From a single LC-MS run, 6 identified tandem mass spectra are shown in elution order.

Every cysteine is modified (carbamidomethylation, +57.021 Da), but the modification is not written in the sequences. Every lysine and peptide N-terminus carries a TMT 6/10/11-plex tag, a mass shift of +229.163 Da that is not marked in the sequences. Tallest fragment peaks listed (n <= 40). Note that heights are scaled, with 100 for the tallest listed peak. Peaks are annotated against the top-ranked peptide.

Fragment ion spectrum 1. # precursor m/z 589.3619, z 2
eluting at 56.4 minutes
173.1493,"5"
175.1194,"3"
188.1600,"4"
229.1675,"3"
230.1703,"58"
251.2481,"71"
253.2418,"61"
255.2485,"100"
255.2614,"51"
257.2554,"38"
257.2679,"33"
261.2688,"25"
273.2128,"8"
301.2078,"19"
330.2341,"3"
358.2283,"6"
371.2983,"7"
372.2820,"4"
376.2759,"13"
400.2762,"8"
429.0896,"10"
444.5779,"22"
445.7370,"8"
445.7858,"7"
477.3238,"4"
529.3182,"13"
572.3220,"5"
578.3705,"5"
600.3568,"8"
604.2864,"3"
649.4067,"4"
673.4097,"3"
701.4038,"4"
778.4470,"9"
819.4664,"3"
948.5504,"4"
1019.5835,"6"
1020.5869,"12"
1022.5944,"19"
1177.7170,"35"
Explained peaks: y1 +K at 376.2759, y2 +T at 477.3238, y3 +T at 578.3705, y4 +A at 649.4067, y5 +E at 778.4470, b1 +A at 301.2078, b2 +V at 400.2762, b3 +E at 529.3182, b4 +A at 600.3568, b5 +T at 701.4038, a1 at 273.2128, a2 at 372.2820, a5 at 673.4097, precursor at 1177.7170, whole tag at 230.1703
Peptide call: AVEATTK (prob. 90%)
Modified residues: only the fixed ones | Precursor mass error: -2.3 ppm

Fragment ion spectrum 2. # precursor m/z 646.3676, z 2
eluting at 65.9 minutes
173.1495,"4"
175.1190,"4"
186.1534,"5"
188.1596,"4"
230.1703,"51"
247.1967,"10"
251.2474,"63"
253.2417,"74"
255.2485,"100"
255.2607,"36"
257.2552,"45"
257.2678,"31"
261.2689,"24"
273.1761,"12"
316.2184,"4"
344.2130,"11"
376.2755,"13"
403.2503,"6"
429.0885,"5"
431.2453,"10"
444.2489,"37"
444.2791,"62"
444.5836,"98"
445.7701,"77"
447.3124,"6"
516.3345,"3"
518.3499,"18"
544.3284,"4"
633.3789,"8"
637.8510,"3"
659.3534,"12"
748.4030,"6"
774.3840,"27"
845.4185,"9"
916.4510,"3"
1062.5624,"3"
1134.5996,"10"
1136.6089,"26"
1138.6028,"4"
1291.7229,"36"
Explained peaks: y1 +K at 376.2755, y2 +A at 447.3124, y3 +A at 518.3499, y4 +D at 633.3789, y5 +D at 748.4030, b1 +N at 344.2130, b2 +S at 431.2453, b3 +L at 544.3284, b4 +D at 659.3534, b5 +D at 774.3840, b6 +A at 845.4185, b7 +A at 916.4510, a1 at 316.2184, a2 at 403.2503, a3 at 516.3345, precursor-17^2 at 637.8510, precursor at 1291.7229, whole tag at 230.1703
Peptide call: NSLDDAAK (prob. 99%)
Modified residues: only the fixed ones | Precursor mass error: +1.6 ppm

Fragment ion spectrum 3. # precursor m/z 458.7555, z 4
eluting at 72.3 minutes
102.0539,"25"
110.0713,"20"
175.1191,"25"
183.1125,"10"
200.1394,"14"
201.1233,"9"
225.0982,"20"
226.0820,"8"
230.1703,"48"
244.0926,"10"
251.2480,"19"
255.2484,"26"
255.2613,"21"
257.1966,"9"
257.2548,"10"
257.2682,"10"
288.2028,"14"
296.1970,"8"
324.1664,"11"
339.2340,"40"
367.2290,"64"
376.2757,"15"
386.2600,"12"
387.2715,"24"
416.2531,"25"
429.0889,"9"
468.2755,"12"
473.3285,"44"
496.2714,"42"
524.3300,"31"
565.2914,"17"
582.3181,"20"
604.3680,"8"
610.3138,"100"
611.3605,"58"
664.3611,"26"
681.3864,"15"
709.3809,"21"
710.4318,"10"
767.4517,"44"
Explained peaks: y1 +R at 175.1191, y2 +L at 288.2028, y3 +V at 387.2715, y4 +H at 524.3300, y5 +S at 611.3605, y6 +V at 710.4318, y7 +G at 767.4517, b1 +H at 367.2290, b2 +E at 496.2714, b3 +N at 610.3138, b4 +V at 709.3809, a1 at 339.2340, a2 at 468.2755, a3 at 582.3181, a4 at 681.3864, int. SH at 225.0982, int. EN-18 at 226.0820, int. EN at 244.0926, int. VSH at 324.1664, imm(E) at 102.0539, imm(H) at 110.0713, whole tag at 230.1703
Peptide call: HENVENLGVSHVLR (prob. 99%)
Modified residues: only the fixed ones | Precursor mass error: +1.4 ppm

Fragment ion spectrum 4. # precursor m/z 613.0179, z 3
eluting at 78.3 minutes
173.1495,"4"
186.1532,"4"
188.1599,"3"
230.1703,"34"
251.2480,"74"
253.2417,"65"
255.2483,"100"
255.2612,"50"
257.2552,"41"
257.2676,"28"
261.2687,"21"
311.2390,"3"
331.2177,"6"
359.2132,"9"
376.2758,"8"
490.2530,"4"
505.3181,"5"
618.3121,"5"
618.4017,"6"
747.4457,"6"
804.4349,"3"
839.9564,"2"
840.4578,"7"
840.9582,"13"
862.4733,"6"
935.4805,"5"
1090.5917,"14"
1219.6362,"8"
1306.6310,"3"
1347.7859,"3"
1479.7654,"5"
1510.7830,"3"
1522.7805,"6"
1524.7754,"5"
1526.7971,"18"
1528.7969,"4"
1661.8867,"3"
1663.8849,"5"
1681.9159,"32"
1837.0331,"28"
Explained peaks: y1 +K at 376.2758, y2 +E at 505.3181, y3 +L at 618.4017, y4 +E at 747.4457, y5 +D at 862.4733, y7 +QK at 1347.7859, b1 +E at 359.2132, b2 +M at 490.2530, b3 +Q at 618.3121, b5 +KD at 1090.5917, b6 +E at 1219.6362, a1 at 331.2177, precursor at 1837.0331, whole tag at 230.1703
Peptide call: EMQKDELEK (prob. 90%)
Modified residues: only the fixed ones | Precursor mass error: +2.6 ppm

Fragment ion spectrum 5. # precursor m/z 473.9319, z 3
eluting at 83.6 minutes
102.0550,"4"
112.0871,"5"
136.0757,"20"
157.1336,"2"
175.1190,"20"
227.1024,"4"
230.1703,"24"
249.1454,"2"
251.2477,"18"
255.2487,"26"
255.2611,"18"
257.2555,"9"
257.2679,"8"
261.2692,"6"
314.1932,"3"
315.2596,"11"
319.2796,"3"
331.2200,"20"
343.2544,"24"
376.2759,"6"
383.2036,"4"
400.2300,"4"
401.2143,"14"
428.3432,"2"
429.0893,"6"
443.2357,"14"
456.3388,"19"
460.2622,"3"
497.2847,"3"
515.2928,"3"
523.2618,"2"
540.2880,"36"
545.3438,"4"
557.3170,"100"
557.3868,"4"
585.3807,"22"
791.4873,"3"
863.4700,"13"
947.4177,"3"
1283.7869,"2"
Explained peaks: y1 +R at 175.1190, y2 +R at 331.2200, y3 +E at 460.2622, y4 +P at 557.3170, b1 +L at 343.2544, b2 +I at 456.3388, b3 +E at 585.3807, b5 +YD at 863.4700, y2-17 at 314.1932, y3-17 at 443.2357, y4-17 at 540.2880, y7-17 at 947.4177, a1 at 315.2596, a2 at 428.3432, a3 at 557.3868, int. PE at 227.1024, int. PER at 383.2036, imm(E) at 102.0550, imm(R-17) at 112.0871, imm(Y) at 136.0757, whole tag at 230.1703
Peptide call: LIEYDPERR (prob. 99%)
Modified residues: only the fixed ones | Precursor mass error: +1.3 ppm

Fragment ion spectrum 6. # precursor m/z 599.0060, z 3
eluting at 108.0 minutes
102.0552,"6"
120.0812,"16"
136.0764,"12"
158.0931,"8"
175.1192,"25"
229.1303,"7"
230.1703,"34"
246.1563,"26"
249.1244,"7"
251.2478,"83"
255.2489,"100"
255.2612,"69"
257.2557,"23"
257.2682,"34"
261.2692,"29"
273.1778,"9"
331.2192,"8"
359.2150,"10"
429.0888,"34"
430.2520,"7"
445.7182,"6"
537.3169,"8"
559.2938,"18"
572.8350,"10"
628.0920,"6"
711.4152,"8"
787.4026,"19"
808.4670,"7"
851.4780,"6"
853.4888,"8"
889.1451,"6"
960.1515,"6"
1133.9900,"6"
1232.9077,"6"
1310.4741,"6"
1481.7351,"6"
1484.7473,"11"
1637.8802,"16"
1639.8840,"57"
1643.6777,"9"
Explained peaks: y1 +R at 175.1192, y2 +A at 246.1563, b1 +E at 359.2150, b2 +A at 430.2520, b3 +E at 559.2938, b5 +LD at 787.4026, b6^2 +K at 572.8350, y1-17 at 158.0931, y2-17 at 229.1303, a1 at 331.2192, imm(E) at 102.0552, imm(Y) at 136.0764, whole tag at 230.1703
Peptide call: EAELDKYLEAR (prob. 99%)
Modified residues: only the fixed ones | Precursor mass error: +1.8 ppm

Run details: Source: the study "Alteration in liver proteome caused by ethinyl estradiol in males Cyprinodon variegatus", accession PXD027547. organism=Cyprinodon variegatus. The sample: run type: fraction series; material: liver; sex: male; TMT mix: 5 ethinyl estradiol 100 ng/L pools and 5 solvent control (DMSO) pools; time: 7 days exposure. Proteins were proteolysed with trypsin. MS/MS acquired on LTQ Orbitrap Elite.